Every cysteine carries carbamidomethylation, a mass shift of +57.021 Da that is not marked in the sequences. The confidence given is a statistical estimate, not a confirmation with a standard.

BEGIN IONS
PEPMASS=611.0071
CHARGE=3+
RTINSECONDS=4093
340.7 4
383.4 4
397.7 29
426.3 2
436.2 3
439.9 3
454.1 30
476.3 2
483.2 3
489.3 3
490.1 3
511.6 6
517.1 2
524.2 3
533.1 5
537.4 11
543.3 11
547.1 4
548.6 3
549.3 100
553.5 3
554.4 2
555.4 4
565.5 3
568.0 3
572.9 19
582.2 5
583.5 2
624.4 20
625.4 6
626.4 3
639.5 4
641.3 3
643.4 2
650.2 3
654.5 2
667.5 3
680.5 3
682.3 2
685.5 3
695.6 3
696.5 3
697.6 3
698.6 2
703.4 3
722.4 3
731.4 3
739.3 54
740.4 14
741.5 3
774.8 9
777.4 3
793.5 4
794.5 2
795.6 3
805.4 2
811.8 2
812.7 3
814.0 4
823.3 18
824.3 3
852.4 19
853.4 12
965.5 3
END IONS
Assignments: 436.2 (y3); 537.4 (y4); 624.4 (y5); 739.3 (y6); 852.4 (y7); 965.5 (y8); 774.8 (y14++); 823.3 (y15++); 549.3 (y15+++); 572.9 (y16+++); 426.3 (b5); 795.6 (b8); 543.3 (y15-H2O+++ or y15-NH3+++); 625.4 (y5 isotope); 740.4 (y6 isotope); 853.4 (y7 isotope)
Proposed peptide: DAPAAKKIAIIDSTNFR - 99%
Formula: C81H135N23O25
Calculated mass: 1829.9999 Da
Mass error: -0.3 ppm
Intensity explained: 60%
Bonds covered: 11 of 16
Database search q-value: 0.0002
Source protein: Probable asparagine--tRNA ligase, cytoplasmic (nrs1, O94567)
Residues: 124-140
Protein's organism: Schizosaccharomyces pombe
Measured neutral mass: 1829.999 Da
Residues the ladder does not order: K6-I8, N15-R17

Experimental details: This one is from Schizosaccharomyces pombe OY26. Recorded for this sample: strain: oy26; material: whole cell lysate; extract: in-gel digest with AspN. Protease for the digest: Asp-N. Fragmentation was carried out by CID, with LTQ Orbitrap Elite as the instrument. Fragment tolerance: 0.5 m/z.